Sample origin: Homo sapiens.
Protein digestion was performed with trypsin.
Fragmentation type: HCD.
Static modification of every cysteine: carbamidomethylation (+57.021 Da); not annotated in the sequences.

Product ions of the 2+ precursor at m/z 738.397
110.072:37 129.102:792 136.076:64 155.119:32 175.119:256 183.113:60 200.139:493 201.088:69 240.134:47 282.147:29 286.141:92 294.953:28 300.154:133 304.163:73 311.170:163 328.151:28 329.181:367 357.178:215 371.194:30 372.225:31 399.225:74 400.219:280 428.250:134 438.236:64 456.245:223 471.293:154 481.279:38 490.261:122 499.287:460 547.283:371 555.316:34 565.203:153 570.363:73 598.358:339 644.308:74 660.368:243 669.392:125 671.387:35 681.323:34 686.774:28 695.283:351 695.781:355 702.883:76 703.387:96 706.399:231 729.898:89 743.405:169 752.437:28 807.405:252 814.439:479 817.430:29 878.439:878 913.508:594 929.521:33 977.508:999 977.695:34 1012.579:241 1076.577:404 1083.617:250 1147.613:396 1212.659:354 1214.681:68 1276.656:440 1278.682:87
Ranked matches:
#1 AKEAVVAM[Oxidation]IGSVER	0.99
Formula: C62H110N18O21S
Source protein: Pleckstrin homology domain-containing family G member 5 (PLEKHG5, O94827)
Position in protein: 507-520
Labelled peaks: y1 at 175.119 | y2 at 304.163 | y4 at 490.261 | y5 at 547.283 | y6 at 660.368 | y7 at 807.405 | y8 at 878.439 | y9 at 977.508 | y10 at 1076.577 | y11 at 1147.613 | y12 at 1276.656 | y13^2 at 702.883 | b2 at 200.139 | b3 at 329.181 | b4 at 400.219 | b5 at 499.287 | b6 at 598.358 | b7 at 669.392 | y7-CH4SO at 743.405 | y8-CH4SO at 814.439 | y9-CH4SO at 913.508 | y10-CH4SO at 1012.579 | y11-CH4SO at 1083.617 | y12-CH4SO at 1212.659 | b2-NH3 at 183.113 | b3-H2O at 311.170 | b5-H2O at 481.279 | a4 at 372.225 | a5 at 471.293 | a6 at 570.363 | precursor-CH4SO^2 at 706.399 | int(EA) at 201.088 | int(EAV-H2O) at 282.147 | int(EAV) at 300.154 | int(EAVV) at 399.225 | int(KEAV) at 428.250 | y13^2 iso1 at 703.387